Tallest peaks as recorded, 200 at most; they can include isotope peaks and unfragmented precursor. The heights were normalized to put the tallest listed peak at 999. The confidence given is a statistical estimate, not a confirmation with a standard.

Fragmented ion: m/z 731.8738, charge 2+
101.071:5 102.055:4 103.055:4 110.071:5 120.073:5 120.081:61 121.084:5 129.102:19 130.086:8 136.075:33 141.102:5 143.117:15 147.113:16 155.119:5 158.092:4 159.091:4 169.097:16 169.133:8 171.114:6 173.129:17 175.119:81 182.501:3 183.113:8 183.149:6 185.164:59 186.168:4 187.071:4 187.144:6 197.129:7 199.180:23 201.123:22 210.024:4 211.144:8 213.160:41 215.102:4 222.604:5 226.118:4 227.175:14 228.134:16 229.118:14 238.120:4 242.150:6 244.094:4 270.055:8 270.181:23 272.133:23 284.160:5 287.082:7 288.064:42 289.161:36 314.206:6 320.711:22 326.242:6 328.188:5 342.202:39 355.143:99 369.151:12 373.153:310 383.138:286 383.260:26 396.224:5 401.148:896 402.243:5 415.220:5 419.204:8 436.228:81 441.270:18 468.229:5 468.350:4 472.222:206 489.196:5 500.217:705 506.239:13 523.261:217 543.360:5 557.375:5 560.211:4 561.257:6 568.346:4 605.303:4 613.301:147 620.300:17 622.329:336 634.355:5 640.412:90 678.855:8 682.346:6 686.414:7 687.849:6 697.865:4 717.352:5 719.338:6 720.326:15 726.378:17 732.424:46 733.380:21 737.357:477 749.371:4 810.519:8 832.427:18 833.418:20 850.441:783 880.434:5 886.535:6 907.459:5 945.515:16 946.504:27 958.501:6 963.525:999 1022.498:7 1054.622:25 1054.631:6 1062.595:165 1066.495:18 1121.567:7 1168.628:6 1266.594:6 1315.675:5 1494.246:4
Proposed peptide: C[+39.9949]GSLVILDVSFNR, moderate, 70%; alternatively something unlisted, very weak, 30%
Observed mass: 1461.733 Da
Peak annotations: 120.081 Imm-F, 121.084 Imm-F iso1, 158.092 y1-NH3, 173.129 int(SL-CO), 175.119 y1, 183.113 int(SL-H2O), 185.164 int(LV-CO), 186.168 int(LV-CO) iso1, 199.180 int(IL-CO), 201.123 int(SL), 213.160 int(LV), 215.102 int(DV), 227.175 int(IL), 229.118 int(LD), 270.055 b3-H2O, 272.133 y2-NH3, 288.064 b3, 289.161 y2, 326.242 int(LVI), 328.188 int(LDV), 342.202 int(ILD), 373.153 a4, 383.138 b4-H2O, 401.148 b4, 415.220 int(LDVS), 419.204 y3-NH3, 436.228 y3, 441.270 int(VILD), 472.222 a5, 500.217 b5, 506.239 y4-NH3, 523.261 y4, 605.303 y5-NH3, 613.301 b6, 622.329 y5, 720.326 y6-NH3, 726.378 b7, 737.357 y6, 832.427 y7-H2O, 833.418 y7-NH3, 850.441 y7, 945.515 y8-H2O, 946.504 y8-NH3, 963.525 y8, 1062.595 y9

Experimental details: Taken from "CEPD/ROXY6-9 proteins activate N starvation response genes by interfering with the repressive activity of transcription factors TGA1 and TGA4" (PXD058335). Derived from Arabidopsis thaliana. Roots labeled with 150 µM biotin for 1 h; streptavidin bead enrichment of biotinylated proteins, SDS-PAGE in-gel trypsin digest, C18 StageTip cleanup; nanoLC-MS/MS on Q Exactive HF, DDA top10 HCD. Recorded for this sample: strain: Col-0; material: root; treatment: biotin 150 µM, 1 h; extract: streptavidin pull-down of biotinylated proteins. For digestion, trypsin was used. The instrument was Q Exactive HF. Peaks come from MaxQuant's processed lists, in which most multiply charged fragments are given as 1+.